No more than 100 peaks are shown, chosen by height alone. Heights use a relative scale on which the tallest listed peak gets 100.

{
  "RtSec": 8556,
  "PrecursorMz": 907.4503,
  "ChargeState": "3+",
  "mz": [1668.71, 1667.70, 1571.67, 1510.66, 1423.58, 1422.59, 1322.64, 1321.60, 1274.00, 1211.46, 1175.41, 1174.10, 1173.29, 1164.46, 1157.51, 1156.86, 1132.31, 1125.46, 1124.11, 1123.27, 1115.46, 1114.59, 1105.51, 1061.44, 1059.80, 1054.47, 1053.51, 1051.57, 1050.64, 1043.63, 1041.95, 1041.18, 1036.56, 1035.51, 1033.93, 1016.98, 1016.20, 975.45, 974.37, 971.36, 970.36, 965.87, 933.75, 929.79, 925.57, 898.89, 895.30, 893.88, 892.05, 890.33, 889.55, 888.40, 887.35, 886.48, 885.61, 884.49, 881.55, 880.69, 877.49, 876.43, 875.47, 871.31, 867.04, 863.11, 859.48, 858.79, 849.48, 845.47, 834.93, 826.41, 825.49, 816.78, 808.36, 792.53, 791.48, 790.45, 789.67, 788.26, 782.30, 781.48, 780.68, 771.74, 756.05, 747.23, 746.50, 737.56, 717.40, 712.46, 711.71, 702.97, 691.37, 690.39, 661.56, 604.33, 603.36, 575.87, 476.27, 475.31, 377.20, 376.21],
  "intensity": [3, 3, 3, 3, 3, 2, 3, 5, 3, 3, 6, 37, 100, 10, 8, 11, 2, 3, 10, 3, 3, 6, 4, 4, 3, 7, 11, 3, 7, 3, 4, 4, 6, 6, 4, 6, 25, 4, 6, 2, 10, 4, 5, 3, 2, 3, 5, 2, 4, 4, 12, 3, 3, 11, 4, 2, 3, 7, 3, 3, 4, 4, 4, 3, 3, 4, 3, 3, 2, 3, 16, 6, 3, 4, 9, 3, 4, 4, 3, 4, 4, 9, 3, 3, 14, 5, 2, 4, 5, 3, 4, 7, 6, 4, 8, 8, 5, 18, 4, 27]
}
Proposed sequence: [+229.1629]-DLN[+0.9840]SQADSLM[+15.9949]TSSAFDTSQVK[+229.1629] (70%); alternatively [+229.1629]-DLNSQ[+0.9840]ADSLM[+15.9949]TSSAFDTSQVK[+229.1629] (25%)
These differ only in where the modification sits.
Source protein: Spectrin alpha chain, non-erythrocytic 1 (Sptan1, P16546)
Organism: Mus musculus
Neutral mass: 2719.329 Da
Peak assignments for the leading candidate: 1173.29 -> b20^2 | 376.21 -> y1 | 1016.20 -> b17^2 | 475.31 -> y2 | 825.49 -> b14-18^2 | 746.50 -> b12-18^2 | 889.55 -> y6-17 | 1053.51 -> y7 | 1164.46 -> b20-18^2 or b20-17^2 | 791.48 -> y5 | 603.36 -> y3 | 1157.51 -> b9-17 | 1054.47 -> y7+i | 690.39 -> y4 | 1036.56 -> y7-17 | 974.37 -> b7 | 1035.51 -> y7-18 | 1321.60 -> b10 | 476.27 -> y2+i | 1061.44 -> b8 | 788.26 -> b5 | 604.33 -> y3+i | 377.20 -> y1+i | 975.45 -> b7+i | 792.53 -> y5+i | 1667.70 -> b14 | 859.48 -> b6 | 1322.64 -> b10+i | 1668.71 -> b14+i | 1422.59 -> b11

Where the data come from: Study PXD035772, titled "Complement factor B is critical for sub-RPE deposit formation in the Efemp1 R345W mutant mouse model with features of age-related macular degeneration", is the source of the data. Sample organism: Mus musculus. Digest: trypsin. The instrument in this experiment was Orbitrap Fusion Lumos; ions were fragmented by CID. Fragment m/z values are accurate only to about 0.5.